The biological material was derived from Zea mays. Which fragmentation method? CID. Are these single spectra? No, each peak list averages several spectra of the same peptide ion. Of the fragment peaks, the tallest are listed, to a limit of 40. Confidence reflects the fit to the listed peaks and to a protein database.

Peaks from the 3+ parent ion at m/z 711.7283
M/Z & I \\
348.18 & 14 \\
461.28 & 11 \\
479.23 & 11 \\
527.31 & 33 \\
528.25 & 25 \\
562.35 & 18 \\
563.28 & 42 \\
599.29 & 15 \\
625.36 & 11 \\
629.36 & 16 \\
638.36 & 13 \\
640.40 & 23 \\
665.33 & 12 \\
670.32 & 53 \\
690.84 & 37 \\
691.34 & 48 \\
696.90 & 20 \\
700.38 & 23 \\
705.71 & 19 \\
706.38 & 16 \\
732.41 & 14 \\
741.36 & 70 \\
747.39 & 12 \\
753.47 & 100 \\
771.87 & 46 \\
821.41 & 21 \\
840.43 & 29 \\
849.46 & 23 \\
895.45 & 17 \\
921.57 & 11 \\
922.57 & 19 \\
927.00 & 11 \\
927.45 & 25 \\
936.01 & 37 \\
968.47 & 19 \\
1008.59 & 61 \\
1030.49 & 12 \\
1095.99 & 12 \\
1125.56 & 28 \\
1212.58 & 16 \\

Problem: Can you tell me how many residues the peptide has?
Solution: Number of residues: 22.

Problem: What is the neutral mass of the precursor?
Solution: The value is 2132.163 Da, the product of (m/z − 1.00728) and 3.

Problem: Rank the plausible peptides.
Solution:
1. KDLGLLLPASPTSVAAAGHAPF (99%)

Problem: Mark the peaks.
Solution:
461.28 b9^2+
527.31 b5
528.25 y5
563.28 y12^2+
599.29 y6
638.36 b13-H2O^2+
640.40 b6
670.32 y7
690.84 y15^2+
691.34 y15^2+ isotope
696.90 b14^2+
705.71 parent-H2O^3+
732.41 b15^2+
741.36 y8
747.39 y16^2+
753.47 b7
840.43 y9
921.57 b9
927.00 b20-H2O^2+
927.45 y10
936.01 b20^2+
1008.59 b10
1125.56 y12
1212.58 y13

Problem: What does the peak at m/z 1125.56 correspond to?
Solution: m/z 1125.56: y12, the last 12 residues (PTSVAAAGHAPF), charge 1+.

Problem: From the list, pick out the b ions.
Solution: b5, b6, b7, b9, b10, b14, b15 and b20.

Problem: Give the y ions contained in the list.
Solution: y5, y6, y7, y8, y9, y10, y12, y13, y15 and y16.